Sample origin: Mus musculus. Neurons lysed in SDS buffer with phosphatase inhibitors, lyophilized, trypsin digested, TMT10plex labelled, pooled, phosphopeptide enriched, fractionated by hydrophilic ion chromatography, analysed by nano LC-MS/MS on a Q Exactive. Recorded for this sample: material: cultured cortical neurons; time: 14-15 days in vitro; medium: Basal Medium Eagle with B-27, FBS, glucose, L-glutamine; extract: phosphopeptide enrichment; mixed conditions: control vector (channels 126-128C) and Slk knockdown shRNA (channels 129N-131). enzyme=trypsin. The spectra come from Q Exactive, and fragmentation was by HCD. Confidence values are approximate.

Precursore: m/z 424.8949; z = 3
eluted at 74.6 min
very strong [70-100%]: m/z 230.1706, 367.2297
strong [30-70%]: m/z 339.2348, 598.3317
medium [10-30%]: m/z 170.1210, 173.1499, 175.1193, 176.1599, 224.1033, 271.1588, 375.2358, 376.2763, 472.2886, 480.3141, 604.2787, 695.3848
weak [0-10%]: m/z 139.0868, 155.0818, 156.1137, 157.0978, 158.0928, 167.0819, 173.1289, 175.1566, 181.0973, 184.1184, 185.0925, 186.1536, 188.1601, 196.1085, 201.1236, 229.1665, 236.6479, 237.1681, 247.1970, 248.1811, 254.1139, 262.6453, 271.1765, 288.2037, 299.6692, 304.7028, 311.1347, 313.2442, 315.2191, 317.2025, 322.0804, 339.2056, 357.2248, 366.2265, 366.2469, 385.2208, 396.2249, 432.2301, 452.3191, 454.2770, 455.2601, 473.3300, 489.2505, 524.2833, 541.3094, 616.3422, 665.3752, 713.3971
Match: [TMT6plex]-HLPGS[Phospho]PSIR
Assignment confidence: 0.99
Calculated monoisotopic mass: 1271.6590 Da | Error: +3.0 ppm | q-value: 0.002 | Taxon: Mus musculus
Interpreted peaks:
ion	m/z
y1 +R	175.1193
y2 +I	288.2037
y3 +S	375.2358
y4 +P	472.2886
y4++	236.6479
b1 +[TMT6plex]-H	367.2297
b1++	184.1184
b2 +L	480.3141
y1-NH3	158.0928
y2-NH3	271.1765
y3-H2O	357.2248
y4-H2O	454.2770
y4-NH3	455.2601
y5-H3PO4	541.3094
y5-H3PO4++	271.1588
y6-H3PO4	598.3317
y6-H3PO4++	299.6692
y7-H3PO4	695.3848
a1	339.2348
a2	452.3191
internal PG	155.0818
internal PS-CO	157.0978
internal PS-H2O	167.0819
internal SI-CO	173.1289
internal PS	185.0925
internal SI	201.1236
internal PGS[Phospho]	322.0804
intact tag	230.1706